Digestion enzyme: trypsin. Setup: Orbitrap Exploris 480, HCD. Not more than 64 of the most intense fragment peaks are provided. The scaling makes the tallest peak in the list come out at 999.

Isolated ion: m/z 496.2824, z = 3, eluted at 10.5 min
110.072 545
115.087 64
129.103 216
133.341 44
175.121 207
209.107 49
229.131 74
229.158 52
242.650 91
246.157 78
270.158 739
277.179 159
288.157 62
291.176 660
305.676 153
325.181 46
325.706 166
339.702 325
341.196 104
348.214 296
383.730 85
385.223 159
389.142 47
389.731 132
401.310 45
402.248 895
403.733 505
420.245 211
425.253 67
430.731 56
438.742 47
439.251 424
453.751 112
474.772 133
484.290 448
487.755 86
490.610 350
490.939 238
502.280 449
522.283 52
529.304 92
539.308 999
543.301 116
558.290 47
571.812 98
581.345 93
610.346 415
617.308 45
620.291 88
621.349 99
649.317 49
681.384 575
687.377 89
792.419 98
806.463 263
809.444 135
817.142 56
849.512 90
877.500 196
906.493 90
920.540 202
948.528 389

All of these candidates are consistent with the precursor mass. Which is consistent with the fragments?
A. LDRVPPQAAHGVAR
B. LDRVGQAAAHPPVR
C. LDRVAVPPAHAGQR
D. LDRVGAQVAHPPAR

A. Matches among the b and y ions: 29 for A, 6 for B, 6 for C and 9 for D.

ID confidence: 99%
Annotation: {"110.07": "immonium H", "175.12": "y1", "209.11": "internal AH", "229.13": "y2-NH3", "242.65": "b4++", "246.16": "y2", "270.16": "y5++", "291.18": "b5++", "305.68": "y6++", "339.70": "b6++", "341.20": "y7++", "385.22": "b3", "402.25": "y4", "403.73": "b7++", "420.25": "y12+++", "430.73": "b8-NH3++", "439.25": "b8++", "453.75": "y9++", "474.77": "b9++", "484.29": "b4", "490.61": "parent-NH3+++", "502.28": "y10++", "522.28": "y5-NH3", "539.31": "y5", "543.30": "b10++", "571.81": "b11++", "581.35": "b5", "610.35": "y6", "621.35": "b12++", "681.38": "y7", "687.38": "y13++", "792.42": "y8-NH3", "806.46": "b7", "809.44": "y8", "877.50": "b8", "906.49": "y9", "920.54": "a9", "948.53": "b9"}